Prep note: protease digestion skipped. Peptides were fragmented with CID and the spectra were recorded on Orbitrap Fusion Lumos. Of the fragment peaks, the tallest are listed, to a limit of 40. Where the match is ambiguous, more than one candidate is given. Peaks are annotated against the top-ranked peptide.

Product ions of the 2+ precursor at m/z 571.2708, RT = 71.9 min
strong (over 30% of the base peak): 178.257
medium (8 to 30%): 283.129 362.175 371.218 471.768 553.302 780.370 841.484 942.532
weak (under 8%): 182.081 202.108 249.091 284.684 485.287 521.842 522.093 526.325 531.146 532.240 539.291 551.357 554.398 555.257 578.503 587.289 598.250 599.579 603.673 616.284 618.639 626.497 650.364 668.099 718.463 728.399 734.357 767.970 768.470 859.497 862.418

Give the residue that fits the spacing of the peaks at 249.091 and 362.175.
Spacing 113.084 -> leucine or isoleucine (L/I), residue mass 113.084.

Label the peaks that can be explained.
y4	555.257
y6 +PQ	780.370
b2 +M(ox)T	249.091
b3 +I	362.175
b5 +PQ	587.289
b6 +F	734.357
b7 +Q	862.418

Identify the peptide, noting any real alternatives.
M(ox)TIPQFQNF (prob. 99%)

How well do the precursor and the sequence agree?
The deviation from the calculated m/z of 571.2710 is -0.3 ppm.